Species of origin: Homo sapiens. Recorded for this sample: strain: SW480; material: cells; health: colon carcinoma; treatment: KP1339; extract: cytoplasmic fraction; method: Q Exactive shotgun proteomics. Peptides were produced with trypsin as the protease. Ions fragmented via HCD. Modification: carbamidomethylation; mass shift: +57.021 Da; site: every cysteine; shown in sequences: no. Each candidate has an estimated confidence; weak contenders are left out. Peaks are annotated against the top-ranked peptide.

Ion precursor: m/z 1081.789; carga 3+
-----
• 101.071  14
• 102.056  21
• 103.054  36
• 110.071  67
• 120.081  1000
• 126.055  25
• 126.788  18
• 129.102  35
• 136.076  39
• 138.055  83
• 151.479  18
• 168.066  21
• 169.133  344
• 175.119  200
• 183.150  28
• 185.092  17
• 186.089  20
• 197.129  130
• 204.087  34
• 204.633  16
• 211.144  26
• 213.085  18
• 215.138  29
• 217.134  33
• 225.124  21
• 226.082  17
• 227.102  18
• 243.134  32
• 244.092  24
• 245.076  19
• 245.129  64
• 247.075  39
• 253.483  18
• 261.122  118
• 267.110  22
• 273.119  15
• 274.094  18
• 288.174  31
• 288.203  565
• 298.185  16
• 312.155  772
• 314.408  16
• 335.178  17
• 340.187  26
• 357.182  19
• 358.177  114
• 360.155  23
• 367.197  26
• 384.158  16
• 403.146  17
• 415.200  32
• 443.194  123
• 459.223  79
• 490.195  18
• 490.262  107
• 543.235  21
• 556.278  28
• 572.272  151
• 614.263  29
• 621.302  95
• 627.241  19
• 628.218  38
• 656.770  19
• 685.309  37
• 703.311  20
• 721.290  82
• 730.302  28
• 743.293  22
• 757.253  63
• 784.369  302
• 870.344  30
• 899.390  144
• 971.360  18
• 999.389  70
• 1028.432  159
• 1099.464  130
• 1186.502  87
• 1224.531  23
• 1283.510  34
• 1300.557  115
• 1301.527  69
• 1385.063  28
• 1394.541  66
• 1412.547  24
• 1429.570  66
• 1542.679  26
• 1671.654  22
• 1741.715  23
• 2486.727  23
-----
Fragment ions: 102.06 [imm(E)]; 110.07 [imm(H)]; 120.08 [imm(F)]; 136.08 [imm(Y)]; 169.13 [internal-PV-CO]; 175.12 [y_1]; 197.13 [internal-PV]; 215.14 [internal-LE-CO]; 217.13 [internal-FP-CO]; 225.12 [internal-LE-H2O]; 226.08 [internal-EN-H2O]; 243.13 [internal-LE]; 244.09 [internal-EN]; 245.08 [internal-ED]; 245.13 [internal-FP]; 247.08 [internal-DM]; 261.12 [b_2]; 267.11 [internal-HE]; 273.12 [internal-NSA]; 288.20 [y_2]; 312.16 [internal-PVD]; 358.18 [b_3]; 403.15 [internal-SAED]; 443.19 [internal-PVDM]; 459.22 [internal-FPVD]; 490.26 [y_4]; 556.28 [internal-PVDML]; 572.27 [b_5]; 621.30 [y_5]; 685.31 [b_6-H2O]; 703.31 [b_6]; 784.37 [y_6]; 899.39 [y_7]; 1028.43 [y_8]; 1099.46 [y_9]; 1186.50 [y_10]; 1283.51 [y_11-NH3]; 1300.56 [y_11]; 1385.06 [y_23-H2O²⁺]; 1412.55 [y_12-NH3]; 1429.57 [y_12]; 1542.68 [y_13]
Putative IDs:
1) [+42.0106]-AFPVDMLENCSHEELENSAEDYMSDLR - 99%
Chemical formula: C135H203N35O52S3; Intensity explained: 80%; Protein: Soluble lamin-associated protein of 75 kDa (FAM169A, Q9Y6X4); Position in protein: 2-28; Taxon: Homo sapiens; Neutral mass: 3242.345 Da; Order not fixed by the main ion series: A1-F2, V4-D5, L7-E14, S24-D25